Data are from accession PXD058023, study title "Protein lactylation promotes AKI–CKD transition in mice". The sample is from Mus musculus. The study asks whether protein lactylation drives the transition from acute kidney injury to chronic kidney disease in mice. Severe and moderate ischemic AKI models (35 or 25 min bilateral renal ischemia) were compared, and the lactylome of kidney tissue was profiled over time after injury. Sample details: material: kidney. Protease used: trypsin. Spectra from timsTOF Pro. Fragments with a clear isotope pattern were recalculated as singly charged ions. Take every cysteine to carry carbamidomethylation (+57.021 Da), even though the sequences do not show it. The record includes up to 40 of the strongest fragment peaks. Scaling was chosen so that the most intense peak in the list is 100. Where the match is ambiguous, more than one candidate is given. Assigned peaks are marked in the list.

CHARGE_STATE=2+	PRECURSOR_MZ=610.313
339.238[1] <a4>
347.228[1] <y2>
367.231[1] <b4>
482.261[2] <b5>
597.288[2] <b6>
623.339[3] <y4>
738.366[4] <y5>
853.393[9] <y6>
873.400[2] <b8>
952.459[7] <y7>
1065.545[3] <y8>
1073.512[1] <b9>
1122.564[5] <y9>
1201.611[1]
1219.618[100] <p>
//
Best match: PGLVDDFEK(+72.02)K
Probability: 90%
Other possibilities: none
Chemical formula: C55H86N12O19
Theoretical neutral mass: 1218.6132 Da
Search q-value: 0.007
Measured neutral mass: 1218.611 Da
Residues the ladder does not order: F7-E8